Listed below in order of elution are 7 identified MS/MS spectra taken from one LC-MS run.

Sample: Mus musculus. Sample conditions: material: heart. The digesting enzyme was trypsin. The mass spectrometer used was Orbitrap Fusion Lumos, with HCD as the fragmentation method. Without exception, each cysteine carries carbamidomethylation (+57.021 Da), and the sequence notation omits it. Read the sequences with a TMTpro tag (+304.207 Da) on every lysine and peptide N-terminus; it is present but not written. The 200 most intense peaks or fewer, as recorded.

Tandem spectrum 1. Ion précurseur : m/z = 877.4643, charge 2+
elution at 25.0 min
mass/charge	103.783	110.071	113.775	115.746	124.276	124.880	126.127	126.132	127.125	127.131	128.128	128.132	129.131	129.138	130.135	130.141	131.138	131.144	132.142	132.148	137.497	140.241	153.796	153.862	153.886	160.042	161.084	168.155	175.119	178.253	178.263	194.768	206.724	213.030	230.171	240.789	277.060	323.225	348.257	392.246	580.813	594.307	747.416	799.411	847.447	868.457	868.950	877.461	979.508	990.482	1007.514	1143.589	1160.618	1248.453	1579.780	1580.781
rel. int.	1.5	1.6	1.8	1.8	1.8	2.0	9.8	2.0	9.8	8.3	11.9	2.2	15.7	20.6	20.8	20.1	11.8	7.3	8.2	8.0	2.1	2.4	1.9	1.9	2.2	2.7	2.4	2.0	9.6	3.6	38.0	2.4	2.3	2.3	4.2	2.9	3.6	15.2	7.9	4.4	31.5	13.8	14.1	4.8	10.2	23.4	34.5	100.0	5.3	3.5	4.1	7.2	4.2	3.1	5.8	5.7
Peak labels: reporter at 126.127, reporter at 126.132, reporter at 127.125, reporter at 127.131, reporter at 128.128, reporter at 128.132, reporter at 129.131, reporter at 129.138, reporter at 130.135, reporter at 130.141, reporter at 131.138, reporter at 131.144, reporter at 132.142, reporter at 132.148, y1 at 175.119, b1 at 392.246, y10++ at 580.813, b3 at 594.307, y6 at 747.416, parent-H2O++ at 868.457, parent-NH3++ at 868.950, parent++ at 877.461, a7 at 979.508, b7-NH3 at 990.482, b7 at 1007.514, y10-NH3 at 1143.589, y10 at 1160.618
Assignment: SSDGAREPQFISR, probability 0.90
Mods: only the fixed ones
Chemical formula: C68[13C]7H121N21[15N]2O25
Theoretical neutral mass: 1752.9080 Da
Mass error: +3.5 ppm
Cleavages seen: 4 of 12
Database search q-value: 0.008
Organism: Mus musculus

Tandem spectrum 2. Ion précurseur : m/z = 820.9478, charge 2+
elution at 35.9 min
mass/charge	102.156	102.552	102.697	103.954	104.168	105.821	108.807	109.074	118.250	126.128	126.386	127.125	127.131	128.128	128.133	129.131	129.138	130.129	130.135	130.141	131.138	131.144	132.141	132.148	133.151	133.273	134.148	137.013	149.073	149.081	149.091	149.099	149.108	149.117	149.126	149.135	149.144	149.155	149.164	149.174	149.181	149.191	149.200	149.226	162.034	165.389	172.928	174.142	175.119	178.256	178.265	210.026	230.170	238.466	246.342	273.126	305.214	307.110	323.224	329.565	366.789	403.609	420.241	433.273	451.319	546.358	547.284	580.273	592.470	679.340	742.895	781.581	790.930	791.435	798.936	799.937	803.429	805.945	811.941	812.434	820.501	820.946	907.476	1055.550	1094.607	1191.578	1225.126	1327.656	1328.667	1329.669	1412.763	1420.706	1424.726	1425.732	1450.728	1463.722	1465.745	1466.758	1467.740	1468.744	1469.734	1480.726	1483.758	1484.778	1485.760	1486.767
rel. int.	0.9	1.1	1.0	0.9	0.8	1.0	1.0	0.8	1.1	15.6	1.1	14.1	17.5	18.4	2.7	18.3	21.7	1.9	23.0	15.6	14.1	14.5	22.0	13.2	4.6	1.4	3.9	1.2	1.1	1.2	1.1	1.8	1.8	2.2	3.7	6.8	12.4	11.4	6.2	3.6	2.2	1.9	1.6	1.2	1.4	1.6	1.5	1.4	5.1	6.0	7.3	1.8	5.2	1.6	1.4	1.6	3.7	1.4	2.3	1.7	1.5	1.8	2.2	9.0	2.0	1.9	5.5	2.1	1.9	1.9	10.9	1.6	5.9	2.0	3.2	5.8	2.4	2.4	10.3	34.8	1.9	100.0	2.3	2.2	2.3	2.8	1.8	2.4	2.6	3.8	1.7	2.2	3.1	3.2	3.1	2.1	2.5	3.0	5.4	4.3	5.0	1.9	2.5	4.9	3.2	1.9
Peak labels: reporter at 126.128, reporter at 127.125, reporter at 127.131, reporter at 128.128, reporter at 128.133, reporter at 129.131, reporter at 129.138, reporter at 130.129, reporter at 130.135, reporter at 130.141, reporter at 131.138, reporter at 131.144, reporter at 132.141, reporter at 132.148, reporter at 133.151, reporter at 134.148, y1 at 175.119, cleaved tag at 305.214, b1 at 433.273, b2 at 546.358, y5 at 547.284, parent-H2O++ at 811.941, parent-NH3++ at 812.434, parent++ at 820.946, y8 at 907.476, b7 at 1094.607
Assignment: QIGMGFRPSSTR, probability 0.90
Mods: only the fixed ones
Chemical formula: C64[13C]7H118N20[15N]2O20S
Theoretical neutral mass: 1639.8789 Da
Mass error: +1.3 ppm
Cleavages seen: 5 of 11
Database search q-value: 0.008
Organism: Mus musculus

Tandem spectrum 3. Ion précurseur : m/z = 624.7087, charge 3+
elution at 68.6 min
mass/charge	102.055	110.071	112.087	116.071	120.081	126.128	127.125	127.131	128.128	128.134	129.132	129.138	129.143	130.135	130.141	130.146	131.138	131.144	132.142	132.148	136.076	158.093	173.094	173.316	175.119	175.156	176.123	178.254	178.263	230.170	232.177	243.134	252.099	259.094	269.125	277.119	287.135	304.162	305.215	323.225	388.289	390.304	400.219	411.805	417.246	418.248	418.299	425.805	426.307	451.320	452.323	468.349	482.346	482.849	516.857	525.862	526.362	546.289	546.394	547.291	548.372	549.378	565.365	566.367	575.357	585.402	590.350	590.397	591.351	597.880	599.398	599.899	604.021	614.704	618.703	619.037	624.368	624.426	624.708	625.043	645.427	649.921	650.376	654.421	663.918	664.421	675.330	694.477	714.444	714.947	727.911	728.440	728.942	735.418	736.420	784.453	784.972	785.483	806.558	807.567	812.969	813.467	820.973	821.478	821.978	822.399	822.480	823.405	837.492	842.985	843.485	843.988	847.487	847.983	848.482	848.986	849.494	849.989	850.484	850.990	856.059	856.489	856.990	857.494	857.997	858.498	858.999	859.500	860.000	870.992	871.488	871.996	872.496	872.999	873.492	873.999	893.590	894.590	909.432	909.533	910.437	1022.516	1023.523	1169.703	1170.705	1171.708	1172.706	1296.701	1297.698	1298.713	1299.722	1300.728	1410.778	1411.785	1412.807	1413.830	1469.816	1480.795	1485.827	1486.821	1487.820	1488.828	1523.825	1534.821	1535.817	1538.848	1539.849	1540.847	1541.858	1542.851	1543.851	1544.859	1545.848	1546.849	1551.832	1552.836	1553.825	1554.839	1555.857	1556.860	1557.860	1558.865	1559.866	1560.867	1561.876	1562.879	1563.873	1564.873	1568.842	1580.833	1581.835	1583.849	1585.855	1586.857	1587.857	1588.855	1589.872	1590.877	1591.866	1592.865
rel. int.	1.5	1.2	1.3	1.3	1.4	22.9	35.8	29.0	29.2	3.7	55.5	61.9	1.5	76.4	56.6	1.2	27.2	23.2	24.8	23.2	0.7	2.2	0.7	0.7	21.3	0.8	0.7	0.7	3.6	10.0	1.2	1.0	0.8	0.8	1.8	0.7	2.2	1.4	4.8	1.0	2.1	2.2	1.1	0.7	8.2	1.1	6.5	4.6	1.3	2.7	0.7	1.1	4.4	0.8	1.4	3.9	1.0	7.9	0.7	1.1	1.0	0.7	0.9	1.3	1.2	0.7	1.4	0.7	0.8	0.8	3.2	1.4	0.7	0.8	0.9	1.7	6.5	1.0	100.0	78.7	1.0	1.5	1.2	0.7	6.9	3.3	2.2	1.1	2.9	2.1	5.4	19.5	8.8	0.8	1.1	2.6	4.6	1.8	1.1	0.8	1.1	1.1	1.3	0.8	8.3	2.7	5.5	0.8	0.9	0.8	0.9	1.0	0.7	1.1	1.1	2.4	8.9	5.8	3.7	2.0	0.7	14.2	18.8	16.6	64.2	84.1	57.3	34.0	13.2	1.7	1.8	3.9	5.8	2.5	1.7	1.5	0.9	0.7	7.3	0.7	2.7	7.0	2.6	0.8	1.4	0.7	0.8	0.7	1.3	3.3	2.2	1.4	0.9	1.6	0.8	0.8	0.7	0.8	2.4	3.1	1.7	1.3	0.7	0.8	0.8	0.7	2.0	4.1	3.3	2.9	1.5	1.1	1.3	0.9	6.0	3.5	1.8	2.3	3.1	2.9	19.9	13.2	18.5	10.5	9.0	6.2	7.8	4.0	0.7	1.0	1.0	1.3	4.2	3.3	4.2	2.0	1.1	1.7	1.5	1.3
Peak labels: imm. E at 102.055, imm. R-NH3 at 112.087, imm. F at 120.081, reporter at 126.128, reporter at 127.125, reporter at 127.131, reporter at 128.128, reporter at 128.134, reporter at 129.132, reporter at 129.138, reporter at 129.143, reporter at 130.135, reporter at 130.141, reporter at 130.146, reporter at 131.138, reporter at 131.144, reporter at 132.142, reporter at 132.148, y1-NH3 at 158.093, y1 at 175.119, y1 isotope at 176.123, y2-NH3 at 287.135, y2 at 304.162, cleaved tag at 305.215, a1 at 390.304, y3-NH3 at 400.219, y3 at 417.246, y3 isotope at 418.248, b1 at 418.299, b2++ at 425.805, b2++ isotope at 426.307, b3++ at 482.346, b3++ isotope at 482.849, b4-H2O++ at 516.857, b4++ at 525.862, b4++ isotope at 526.362, y4 at 546.289, y4 isotope at 547.291, b5-H2O++ at 590.397, b5++ at 599.398, b5++ isotope at 599.899, parent-H2O+++ at 618.703, parent-NH3+++ at 619.037, parent+++ at 624.708, parent+++ isotope at 625.043, b6++ at 663.918, b6++ isotope at 664.421, y5 at 675.330, y9++ at 727.911, b7++ at 728.440, b7++ isotope at 728.942, y6 at 822.399, y6 isotope at 823.405, b9++ at 849.494, b9++ isotope at 849.989, b9++ 2nd isotope at 850.484, b9++ 3rd isotope at 850.990, y7 at 909.432, y7 isotope at 910.437, y8 at 1022.516, y8 isotope at 1023.523
Assignment: LKLSFEEIER, probability 0.99
Mods: only the fixed ones
Chemical formula: C73[13C]14H144N16[15N]4O24
Theoretical neutral mass: 1871.1013 Da
Mass error: +1.6 ppm
Cleavages seen: 9 of 9
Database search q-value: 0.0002
Organism: Mus musculus

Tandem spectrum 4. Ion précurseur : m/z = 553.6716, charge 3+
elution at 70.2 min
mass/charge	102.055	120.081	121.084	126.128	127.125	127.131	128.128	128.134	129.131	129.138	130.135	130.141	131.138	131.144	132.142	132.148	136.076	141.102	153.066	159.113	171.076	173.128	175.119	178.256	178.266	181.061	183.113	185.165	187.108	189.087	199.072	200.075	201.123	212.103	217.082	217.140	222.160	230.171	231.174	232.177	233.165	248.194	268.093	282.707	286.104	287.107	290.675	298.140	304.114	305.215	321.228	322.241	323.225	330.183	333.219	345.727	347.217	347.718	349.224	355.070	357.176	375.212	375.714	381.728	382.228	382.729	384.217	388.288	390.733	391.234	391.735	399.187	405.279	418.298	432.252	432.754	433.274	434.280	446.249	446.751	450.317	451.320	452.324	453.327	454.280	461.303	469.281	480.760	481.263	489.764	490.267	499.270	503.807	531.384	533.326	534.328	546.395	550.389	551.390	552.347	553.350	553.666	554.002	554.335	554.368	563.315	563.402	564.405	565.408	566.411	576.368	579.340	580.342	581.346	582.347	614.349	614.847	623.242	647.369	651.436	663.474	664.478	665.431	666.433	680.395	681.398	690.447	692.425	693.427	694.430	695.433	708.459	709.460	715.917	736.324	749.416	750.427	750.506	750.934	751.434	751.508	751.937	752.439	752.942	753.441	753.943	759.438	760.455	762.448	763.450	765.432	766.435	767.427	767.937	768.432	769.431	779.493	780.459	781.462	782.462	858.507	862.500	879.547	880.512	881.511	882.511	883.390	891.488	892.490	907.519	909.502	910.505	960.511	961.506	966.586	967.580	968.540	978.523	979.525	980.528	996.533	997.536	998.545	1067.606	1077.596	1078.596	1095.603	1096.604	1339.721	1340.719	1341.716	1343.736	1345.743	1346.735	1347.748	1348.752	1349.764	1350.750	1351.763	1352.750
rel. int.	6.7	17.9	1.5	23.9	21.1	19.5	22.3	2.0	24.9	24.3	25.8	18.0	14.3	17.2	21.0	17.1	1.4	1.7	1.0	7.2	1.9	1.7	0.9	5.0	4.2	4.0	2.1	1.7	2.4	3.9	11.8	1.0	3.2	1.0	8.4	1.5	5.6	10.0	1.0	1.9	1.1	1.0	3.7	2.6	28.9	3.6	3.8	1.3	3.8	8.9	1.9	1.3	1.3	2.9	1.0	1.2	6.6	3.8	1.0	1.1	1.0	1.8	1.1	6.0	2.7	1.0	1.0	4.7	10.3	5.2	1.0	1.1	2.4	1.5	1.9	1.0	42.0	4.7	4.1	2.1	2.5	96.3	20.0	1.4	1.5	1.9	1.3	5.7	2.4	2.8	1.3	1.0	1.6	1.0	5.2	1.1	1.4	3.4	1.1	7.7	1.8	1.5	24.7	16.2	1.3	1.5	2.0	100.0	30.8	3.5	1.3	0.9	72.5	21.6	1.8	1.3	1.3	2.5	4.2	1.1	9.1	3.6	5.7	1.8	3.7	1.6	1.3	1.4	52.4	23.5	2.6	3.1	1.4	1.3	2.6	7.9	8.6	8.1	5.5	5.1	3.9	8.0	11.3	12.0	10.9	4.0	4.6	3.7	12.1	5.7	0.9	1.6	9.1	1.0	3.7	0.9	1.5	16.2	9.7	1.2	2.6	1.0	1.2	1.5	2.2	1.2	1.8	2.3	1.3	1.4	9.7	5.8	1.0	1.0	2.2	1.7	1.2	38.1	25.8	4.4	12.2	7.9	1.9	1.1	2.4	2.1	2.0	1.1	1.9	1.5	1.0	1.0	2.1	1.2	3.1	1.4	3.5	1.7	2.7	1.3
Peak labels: imm. E at 102.055, imm. F at 120.081, imm. F isotope at 121.084, reporter at 126.128, reporter at 127.125, reporter at 127.131, reporter at 128.128, reporter at 128.134, reporter at 129.131, reporter at 129.138, reporter at 130.135, reporter at 130.141, reporter at 131.138, reporter at 131.144, reporter at 132.142, reporter at 132.148, SV-CO internal at 159.113, LS-CO internal at 173.128, LS-H2O internal at 183.113, SV internal at 187.108, SE-CO internal at 189.087, SE-H2O internal at 199.072, SE-H2O internal isotope at 200.075, LS internal at 201.123, SE internal at 217.082, y2++ at 282.707, SES-H2O internal at 286.104, SES-H2O internal isotope at 287.107, SES internal at 304.114, cleaved tag at 305.215, a1 at 405.279, b1 at 433.274, b1 isotope at 434.280, y1 at 451.320, y1 isotope at 452.324, y1 2nd isotope at 453.327, y2-H2O at 546.395, b2-NH3 at 563.315, y2 at 564.405, y2 isotope at 565.408, y2 2nd isotope at 566.411, b2 at 580.342, b2 isotope at 581.346, b2 2nd isotope at 582.347, y3 at 663.474, y3 isotope at 664.478, a3 at 665.431, a3 isotope at 666.433, b3 at 693.427, b3 isotope at 694.430, b3 2nd isotope at 695.433, y4 at 750.506, y4 isotope at 751.508, b4-H2O at 762.448, b4-H2O isotope at 763.450, b4 at 780.459, b4 isotope at 781.462, b4 2nd isotope at 782.462, y5 at 879.547, a5 at 881.511, a5 isotope at 882.511, b5-H2O at 891.488, b5-H2O isotope at 892.490, b5 at 909.502, b5 isotope at 910.505, y6 at 966.586, a6 at 968.540, b6-H2O at 978.523, b6-H2O isotope at 979.525, b6-H2O 2nd isotope at 980.528, b6 at 996.533, b6 isotope at 997.536, b6 2nd isotope at 998.545, a7 at 1067.606, b7-H2O at 1077.596, b7-H2O isotope at 1078.596, b7 at 1095.603, b7 isotope at 1096.604
Assignment: QFLSESVLK, probability 0.99
Mods: only the fixed ones
Chemical formula: C64[13C]14H129N13[15N]4O21
Theoretical neutral mass: 1657.9900 Da
Mass error: +1.8 ppm
Cleavages seen: 8 of 8
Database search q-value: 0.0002
Organism: Mus musculus

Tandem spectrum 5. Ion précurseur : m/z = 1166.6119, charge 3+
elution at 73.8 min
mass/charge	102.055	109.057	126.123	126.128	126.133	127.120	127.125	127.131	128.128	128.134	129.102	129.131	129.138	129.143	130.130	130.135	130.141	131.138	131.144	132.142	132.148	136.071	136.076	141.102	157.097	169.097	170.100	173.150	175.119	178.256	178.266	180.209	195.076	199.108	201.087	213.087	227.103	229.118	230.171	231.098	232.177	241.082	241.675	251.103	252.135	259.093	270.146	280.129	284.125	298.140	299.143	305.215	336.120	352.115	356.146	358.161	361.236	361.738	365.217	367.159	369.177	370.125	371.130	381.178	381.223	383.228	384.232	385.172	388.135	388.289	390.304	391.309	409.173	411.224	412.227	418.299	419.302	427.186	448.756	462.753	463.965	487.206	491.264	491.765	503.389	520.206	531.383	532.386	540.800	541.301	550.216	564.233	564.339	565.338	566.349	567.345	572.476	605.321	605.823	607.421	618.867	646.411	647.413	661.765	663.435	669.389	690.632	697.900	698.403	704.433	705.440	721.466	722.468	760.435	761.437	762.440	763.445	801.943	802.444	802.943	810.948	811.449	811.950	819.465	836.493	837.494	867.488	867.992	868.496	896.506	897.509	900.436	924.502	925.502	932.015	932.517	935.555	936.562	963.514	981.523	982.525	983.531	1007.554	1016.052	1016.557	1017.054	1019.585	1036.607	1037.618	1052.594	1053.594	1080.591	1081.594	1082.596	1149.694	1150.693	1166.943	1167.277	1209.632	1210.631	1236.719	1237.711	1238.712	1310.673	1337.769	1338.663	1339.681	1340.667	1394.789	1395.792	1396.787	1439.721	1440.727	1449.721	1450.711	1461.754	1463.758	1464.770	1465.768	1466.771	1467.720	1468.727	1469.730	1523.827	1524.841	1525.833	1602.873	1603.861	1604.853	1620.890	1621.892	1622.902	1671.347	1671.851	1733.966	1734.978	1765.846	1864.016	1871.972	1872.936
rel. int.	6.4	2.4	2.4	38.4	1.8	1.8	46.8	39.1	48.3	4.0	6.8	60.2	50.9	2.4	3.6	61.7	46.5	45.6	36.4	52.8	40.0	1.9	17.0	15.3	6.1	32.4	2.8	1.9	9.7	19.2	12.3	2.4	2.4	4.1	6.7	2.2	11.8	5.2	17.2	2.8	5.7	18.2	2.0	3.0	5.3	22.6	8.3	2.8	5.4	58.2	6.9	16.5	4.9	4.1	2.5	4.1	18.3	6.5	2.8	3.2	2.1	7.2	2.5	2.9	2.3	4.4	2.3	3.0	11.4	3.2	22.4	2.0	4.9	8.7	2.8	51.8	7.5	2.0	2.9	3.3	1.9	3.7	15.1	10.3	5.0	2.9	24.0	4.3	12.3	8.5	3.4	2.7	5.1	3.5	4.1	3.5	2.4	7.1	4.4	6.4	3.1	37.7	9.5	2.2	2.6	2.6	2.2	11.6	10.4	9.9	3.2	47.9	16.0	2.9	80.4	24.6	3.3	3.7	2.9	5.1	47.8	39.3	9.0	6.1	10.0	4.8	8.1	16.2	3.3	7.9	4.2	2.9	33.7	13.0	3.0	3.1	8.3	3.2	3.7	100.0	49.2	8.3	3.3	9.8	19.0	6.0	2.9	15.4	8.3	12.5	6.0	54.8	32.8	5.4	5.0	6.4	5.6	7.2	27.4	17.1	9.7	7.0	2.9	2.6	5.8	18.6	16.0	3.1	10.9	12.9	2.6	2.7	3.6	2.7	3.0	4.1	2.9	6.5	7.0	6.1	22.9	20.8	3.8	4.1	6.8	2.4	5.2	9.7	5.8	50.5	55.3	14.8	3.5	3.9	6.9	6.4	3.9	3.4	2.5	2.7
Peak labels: imm. E at 102.055, reporter at 126.123, reporter at 126.128, reporter at 126.133, reporter at 127.120, reporter at 127.125, reporter at 127.131, reporter at 128.128, reporter at 128.134, GV-CO internal at 129.102, reporter at 129.131, reporter at 129.138, reporter at 129.143, reporter at 130.130, reporter at 130.135, reporter at 130.141, reporter at 131.138, reporter at 131.144, reporter at 132.142, reporter at 132.148, imm. Y at 136.076, PA-CO internal at 141.102, GV internal at 157.097, PA internal at 169.097, PA internal isotope at 170.100, y1 at 175.119, EP-CO internal at 199.108, AE internal at 201.087, EP internal at 227.103, ID internal at 229.118, EE-CO internal at 231.098, EE-H2O internal at 241.082, EE internal at 259.093, EPA-H2O internal at 280.129, PEG internal at 284.125, EPA internal at 298.140, EPA internal isotope at 299.143, cleaved tag at 305.215, DYG internal at 336.120, EEP internal at 356.146, VEE internal at 358.161, y3++ at 361.236, y3++ isotope at 361.738, EEE-H2O internal at 370.125, EEE-H2O internal isotope at 371.130, PEGT internal at 385.172, EEE internal at 388.135, a1 at 390.304, a1 isotope at 391.309, PAEL internal at 411.224, PAEL internal isotope at 412.227, b1 at 418.299, b1 isotope at 419.302, EEPA internal at 427.186, VEEE internal at 487.206, a2 at 503.389, b2 at 531.383, b2 isotope at 532.386, y7-H2O++ at 566.349, y2 at 607.421, y8++ at 618.867, b3 at 646.411, b3 isotope at 647.413, y9++ at 669.389, y10++ at 697.900, y10++ isotope at 698.403, y3-NH3 at 704.433, y3-NH3 isotope at 705.440, y3 at 721.466, y3 isotope at 722.468, b4 at 761.437, b4 isotope at 762.440, b4 2nd isotope at 763.445, y12-H2O++ at 801.943, y12-H2O++ isotope at 802.444, y12-H2O++ 2nd isotope at 802.943, y12++ at 810.948, y12++ isotope at 811.449, y12++ 2nd isotope at 811.950, y4-NH3 at 819.465, y4 at 836.493, y4 isotope at 837.494, y13++ at 867.488, y13++ isotope at 867.992, y13++ 2nd isotope at 868.496, a5 at 896.506, a5 isotope at 897.509, b5 at 924.502, b5 isotope at 925.502, y14++ at 932.015, y14++ isotope at 932.517, y5 at 935.555, y5 isotope at 936.562, b6-H2O at 963.514, b6 at 981.523, b6 isotope at 982.525, b6 2nd isotope at 983.531, y16++ at 1016.052, y16++ isotope at 1016.557, y16++ 2nd isotope at 1017.054, y6-NH3 at 1019.585, y6 at 1036.607, y6 isotope at 1037.618, a7 at 1052.594, a7 isotope at 1053.594, b7 at 1080.591, b7 isotope at 1081.594, b7 2nd isotope at 1082.596, y7 at 1149.694, y7 isotope at 1150.693, b8 at 1209.632, b8 isotope at 1210.631, y8 at 1236.719, y9 at 1337.769, y10 at 1394.789, y10 isotope at 1395.792, y10 2nd isotope at 1396.787, a10 at 1439.721, a10 isotope at 1440.727, b10-H2O at 1449.721, b10 at 1467.720, b10 isotope at 1468.727, b10 2nd isotope at 1469.730, y11 at 1523.827, y11 isotope at 1524.841, y11 2nd isotope at 1525.833, y12-H2O at 1602.873, y12-NH3 at 1603.861, y12-NH3 isotope at 1604.853, y12 at 1620.890, y12 isotope at 1621.892, y12 2nd isotope at 1622.902, y13 at 1733.966, y13 isotope at 1734.978
Assignment: LIDDYGVEEEPAELPEGTSLTVDNKR, probability 0.99
Mods: only the fixed ones
Chemical formula: C140[13C]14H247N33[15N]4O54
Theoretical neutral mass: 3496.8070 Da
Mass error: +2.0 ppm
Cleavages seen: 23 of 25
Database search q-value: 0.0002
Organism: Mus musculus

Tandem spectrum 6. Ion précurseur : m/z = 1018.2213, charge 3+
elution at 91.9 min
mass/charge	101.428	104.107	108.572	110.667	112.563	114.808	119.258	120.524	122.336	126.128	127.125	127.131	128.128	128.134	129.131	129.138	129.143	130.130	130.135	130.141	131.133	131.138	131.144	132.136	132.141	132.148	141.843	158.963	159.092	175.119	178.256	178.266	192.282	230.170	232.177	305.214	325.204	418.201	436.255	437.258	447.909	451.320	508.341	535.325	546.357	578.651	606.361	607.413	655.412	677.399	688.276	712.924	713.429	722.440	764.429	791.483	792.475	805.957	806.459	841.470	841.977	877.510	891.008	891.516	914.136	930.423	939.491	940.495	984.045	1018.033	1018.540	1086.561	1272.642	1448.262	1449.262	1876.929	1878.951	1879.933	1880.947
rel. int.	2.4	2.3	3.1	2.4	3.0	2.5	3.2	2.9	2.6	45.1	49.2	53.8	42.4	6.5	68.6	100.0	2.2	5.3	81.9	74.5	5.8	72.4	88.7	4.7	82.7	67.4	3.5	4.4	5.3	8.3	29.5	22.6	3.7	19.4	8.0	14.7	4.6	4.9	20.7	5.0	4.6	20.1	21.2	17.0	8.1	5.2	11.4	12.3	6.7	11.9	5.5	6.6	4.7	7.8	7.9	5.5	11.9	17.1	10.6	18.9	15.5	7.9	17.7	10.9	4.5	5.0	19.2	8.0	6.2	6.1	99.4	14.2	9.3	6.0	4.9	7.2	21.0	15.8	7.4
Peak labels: reporter at 126.128, reporter at 127.125, reporter at 127.131, reporter at 128.128, reporter at 128.134, reporter at 129.131, reporter at 129.138, reporter at 129.143, reporter at 130.130, reporter at 130.135, reporter at 130.141, reporter at 131.133, reporter at 131.138, reporter at 131.144, reporter at 132.136, reporter at 132.141, reporter at 132.148, imm. W at 159.092, cleaved tag at 305.214, b1 at 436.255, b1 isotope at 437.258, y1 at 451.320, y2 at 508.341, b2 at 535.325, b3 at 606.361, y3 at 607.413, b7++ at 655.412, b4 at 677.399, b8++ at 712.924, b8++ isotope at 713.429, y4 at 722.440, b5 at 764.429, b10++ at 805.957, b10++ isotope at 806.459, b11++ at 841.470, b11++ isotope at 841.977, b6 at 877.510, b12++ at 891.008, b12++ isotope at 891.516, y6 at 939.491, y6 isotope at 940.495, b13++ at 984.045, y7 at 1086.561, y8 at 1272.642
Assignment: MVAASIKDGEAVWFGCDVGK, probability 0.99
Mods: only the fixed ones
Chemical formula: C118[13C]21H221N27[15N]6O38S2
Theoretical neutral mass: 3051.6343 Da
Mass error: +2.5 ppm
Cleavages seen: 17 of 19
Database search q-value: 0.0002
Organism: Mus musculus

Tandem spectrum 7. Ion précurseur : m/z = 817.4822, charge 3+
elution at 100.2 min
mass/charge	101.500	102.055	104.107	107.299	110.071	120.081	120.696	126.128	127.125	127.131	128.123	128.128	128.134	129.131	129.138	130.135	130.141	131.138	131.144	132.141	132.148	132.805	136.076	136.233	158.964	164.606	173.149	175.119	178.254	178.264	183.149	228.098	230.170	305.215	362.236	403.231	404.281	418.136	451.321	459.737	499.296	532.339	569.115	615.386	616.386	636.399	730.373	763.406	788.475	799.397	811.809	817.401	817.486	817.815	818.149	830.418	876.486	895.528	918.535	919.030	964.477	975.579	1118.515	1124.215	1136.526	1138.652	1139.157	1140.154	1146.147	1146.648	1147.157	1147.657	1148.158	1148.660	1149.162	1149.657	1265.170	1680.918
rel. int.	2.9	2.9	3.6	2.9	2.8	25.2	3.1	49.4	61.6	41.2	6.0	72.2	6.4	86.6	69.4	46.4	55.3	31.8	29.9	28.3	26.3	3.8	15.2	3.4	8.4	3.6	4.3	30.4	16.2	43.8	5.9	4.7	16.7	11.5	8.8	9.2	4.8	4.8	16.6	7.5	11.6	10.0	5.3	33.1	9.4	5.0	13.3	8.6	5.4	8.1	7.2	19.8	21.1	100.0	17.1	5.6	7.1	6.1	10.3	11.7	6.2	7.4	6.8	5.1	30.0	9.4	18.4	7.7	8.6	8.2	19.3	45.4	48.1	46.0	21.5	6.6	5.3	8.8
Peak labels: imm. E at 102.055, imm. H at 110.071, reporter at 126.128, reporter at 127.125, reporter at 127.131, reporter at 128.123, reporter at 128.128, reporter at 128.134, reporter at 129.131, reporter at 129.138, reporter at 130.135, reporter at 130.141, reporter at 131.138, reporter at 131.144, reporter at 132.141, reporter at 132.148, imm. Y at 136.076, y1 at 175.119, cleaved tag at 305.215, b1 at 362.236, y3 at 403.231, b2 at 499.296, y5 at 615.386, y5 isotope at 616.386, b4 at 763.406, parent-NH3+++ at 811.809, parent+++ at 817.486, b5 at 876.486, b11++ at 918.535, b11++ isotope at 919.030, b15++ at 1138.652, b15++ isotope at 1139.157
Assignment: GHYTIGKEIIDLVLDR, probability 0.90
Mods: only the fixed ones
Chemical formula: C99[13C]14H186N24[15N]4O31
Theoretical neutral mass: 2449.4190 Da
Mass error: +2.4 ppm
Cleavages seen: 7 of 15
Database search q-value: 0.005